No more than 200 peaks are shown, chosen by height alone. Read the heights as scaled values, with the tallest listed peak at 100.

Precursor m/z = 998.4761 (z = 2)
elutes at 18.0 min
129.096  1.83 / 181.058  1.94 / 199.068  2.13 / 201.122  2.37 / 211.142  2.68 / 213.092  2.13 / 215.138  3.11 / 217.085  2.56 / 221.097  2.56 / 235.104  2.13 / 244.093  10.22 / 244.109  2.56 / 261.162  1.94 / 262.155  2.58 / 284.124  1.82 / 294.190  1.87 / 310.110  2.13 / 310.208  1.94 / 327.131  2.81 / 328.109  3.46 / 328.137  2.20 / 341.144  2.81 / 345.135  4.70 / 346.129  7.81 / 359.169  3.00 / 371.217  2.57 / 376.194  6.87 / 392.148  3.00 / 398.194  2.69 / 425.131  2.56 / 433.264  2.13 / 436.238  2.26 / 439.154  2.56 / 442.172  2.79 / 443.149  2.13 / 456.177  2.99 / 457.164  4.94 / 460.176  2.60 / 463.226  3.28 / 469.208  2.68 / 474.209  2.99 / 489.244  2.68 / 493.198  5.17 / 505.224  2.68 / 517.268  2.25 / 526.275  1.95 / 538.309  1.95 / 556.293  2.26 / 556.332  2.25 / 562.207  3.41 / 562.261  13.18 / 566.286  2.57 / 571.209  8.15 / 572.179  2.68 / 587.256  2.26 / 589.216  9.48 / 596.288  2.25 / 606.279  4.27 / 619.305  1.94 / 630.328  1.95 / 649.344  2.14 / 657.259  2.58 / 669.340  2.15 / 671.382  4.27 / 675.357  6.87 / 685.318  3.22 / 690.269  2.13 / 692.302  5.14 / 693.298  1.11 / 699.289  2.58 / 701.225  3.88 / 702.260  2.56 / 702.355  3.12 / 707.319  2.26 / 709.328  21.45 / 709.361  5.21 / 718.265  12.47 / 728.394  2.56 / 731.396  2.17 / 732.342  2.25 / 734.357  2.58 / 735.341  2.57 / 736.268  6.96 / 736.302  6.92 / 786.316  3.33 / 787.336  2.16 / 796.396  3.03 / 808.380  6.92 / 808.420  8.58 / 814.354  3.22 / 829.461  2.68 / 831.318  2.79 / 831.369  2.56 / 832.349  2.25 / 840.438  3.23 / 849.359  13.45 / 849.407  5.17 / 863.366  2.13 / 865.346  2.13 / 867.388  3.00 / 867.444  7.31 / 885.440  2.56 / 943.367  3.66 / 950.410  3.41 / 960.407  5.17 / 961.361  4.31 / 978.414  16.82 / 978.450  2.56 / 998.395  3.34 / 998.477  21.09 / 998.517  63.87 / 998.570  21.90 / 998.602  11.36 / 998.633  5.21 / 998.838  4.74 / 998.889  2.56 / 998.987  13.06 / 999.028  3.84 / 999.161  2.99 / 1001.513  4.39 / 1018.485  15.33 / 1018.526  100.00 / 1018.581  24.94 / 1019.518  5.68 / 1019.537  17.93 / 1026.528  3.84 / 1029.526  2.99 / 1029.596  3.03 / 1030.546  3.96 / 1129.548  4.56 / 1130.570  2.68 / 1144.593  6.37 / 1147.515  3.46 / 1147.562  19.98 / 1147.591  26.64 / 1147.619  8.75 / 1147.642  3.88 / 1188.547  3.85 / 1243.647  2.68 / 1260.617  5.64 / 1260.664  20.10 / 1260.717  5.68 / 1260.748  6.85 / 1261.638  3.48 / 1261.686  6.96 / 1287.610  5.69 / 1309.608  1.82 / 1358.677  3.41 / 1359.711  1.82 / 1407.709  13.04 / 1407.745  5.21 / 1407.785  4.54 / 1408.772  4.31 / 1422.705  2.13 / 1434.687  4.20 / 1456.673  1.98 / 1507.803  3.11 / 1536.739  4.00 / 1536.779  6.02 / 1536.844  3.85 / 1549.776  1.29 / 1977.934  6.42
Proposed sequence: DQTDEFLEPIVFGENSR
Match confidence: confident, 99%
Bonds covered: 12 of 16
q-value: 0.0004
Measured neutral mass: 1994.938 Da
Peaks accounted for:
m/z 217.09: internal-TD
m/z 244.09: b2
m/z 261.16: internal-FL
m/z 262.16: y2
m/z 327.13: b3-H2O
m/z 328.11: b3-NH3
m/z 345.14: b3
m/z 359.17: y3-NH3
m/z 376.19: y3
m/z 392.15: internal-DEF
m/z 443.15: b4-NH3
m/z 460.18: b4
m/z 562.26: y5
m/z 571.21: b5-H2O
m/z 572.18: b5-NH3
m/z 589.22: b5
m/z 692.30: y6-NH3
m/z 709.33: y6
m/z 718.27: b6-H2O
m/z 736.27: b6
m/z 808.38: y7
m/z 831.37: b7-H2O
m/z 832.35: b7-NH3
m/z 849.36: b7
m/z 950.41: a8
m/z 960.41: b8-H2O
m/z 961.36: b8-NH3
m/z 978.41: b8
m/z 998.48: parent²⁺
m/z 1001.51: y9-NH3
m/z 1018.53: y9
m/z 1019.54: y9 M+1
m/z 1129.55: y10-H2O
m/z 1130.57: y10-NH3
m/z 1147.56: y10
m/z 1188.55: b10
m/z 1243.65: y11-NH3
m/z 1260.66: y11
m/z 1287.61: b11
m/z 1407.71: y12
m/z 1434.69: b12
m/z 1536.78: y13

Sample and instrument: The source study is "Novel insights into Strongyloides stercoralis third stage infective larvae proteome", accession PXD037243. The biological source of the sample is Strongyloides stercoralis. Recorded for this sample: material: infective third-stage larvae (iL3); time: 3 days agar plate culture; extract: RapiGest SF in TEAB lysate, tryptic digest. Protein cleavage by trypsin. Measured on TripleTOF 5600.